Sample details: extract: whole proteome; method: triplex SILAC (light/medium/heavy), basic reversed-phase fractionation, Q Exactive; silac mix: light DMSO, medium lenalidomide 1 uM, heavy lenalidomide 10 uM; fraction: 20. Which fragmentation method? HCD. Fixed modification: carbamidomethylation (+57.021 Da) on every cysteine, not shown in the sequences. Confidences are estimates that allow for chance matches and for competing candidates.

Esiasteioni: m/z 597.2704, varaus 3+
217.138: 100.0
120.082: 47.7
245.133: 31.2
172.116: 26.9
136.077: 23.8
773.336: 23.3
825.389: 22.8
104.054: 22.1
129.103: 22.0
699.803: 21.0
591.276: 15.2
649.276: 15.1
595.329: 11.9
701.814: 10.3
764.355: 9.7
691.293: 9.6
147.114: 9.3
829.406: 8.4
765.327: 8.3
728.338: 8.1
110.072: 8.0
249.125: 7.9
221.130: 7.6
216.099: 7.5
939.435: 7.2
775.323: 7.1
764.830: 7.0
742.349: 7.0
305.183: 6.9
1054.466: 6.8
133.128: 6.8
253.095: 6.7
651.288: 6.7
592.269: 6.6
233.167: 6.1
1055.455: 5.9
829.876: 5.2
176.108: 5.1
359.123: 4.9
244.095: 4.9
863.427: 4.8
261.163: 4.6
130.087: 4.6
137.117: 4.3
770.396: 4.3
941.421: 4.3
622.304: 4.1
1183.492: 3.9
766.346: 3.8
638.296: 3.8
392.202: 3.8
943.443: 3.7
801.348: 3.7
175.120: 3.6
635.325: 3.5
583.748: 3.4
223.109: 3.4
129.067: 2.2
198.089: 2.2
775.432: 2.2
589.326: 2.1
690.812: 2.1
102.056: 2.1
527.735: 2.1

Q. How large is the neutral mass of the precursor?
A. By the relation M = (m/z − 1.00728) × 3, M is 1788.789 Da.

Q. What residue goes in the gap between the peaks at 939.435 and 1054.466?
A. Subtraction gives 115.031, which matches the residue mass of aspartate (D) (115.027).

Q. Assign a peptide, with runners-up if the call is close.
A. MLFTNEDNPHGNDSAK - near certain, 99%

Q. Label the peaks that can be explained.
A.
102.056,imm. E
104.054,imm. M
110.072,imm. H
120.082,imm. F
129.103,y1-H2O
130.087,y1-NH3
147.114,y1
198.089,internal TN-H2O
216.099,internal TN
217.138,a2
221.130,internal FT-CO
233.167,internal LF-CO
244.095,internal NE
245.133,b2
249.125,internal FT
261.163,internal LF
305.183,y3
359.123,internal NED
392.202,b3
527.735,y10++
583.748,y11-NH3++
591.276,y6
649.276,y12++
691.293,y13-NH3++
699.803,y13++
728.338,y7
764.830,y14-NH3++
765.327,y14-NH3++ M+1
773.336,y14++
825.389,y8
829.876,y15++
939.435,y9
1054.466,y10
1183.492,y11

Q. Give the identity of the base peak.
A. The ion a2 gives the peak at m/z 217.138; it corresponds to the first 2 residues (ML), charge 1+, minus CO.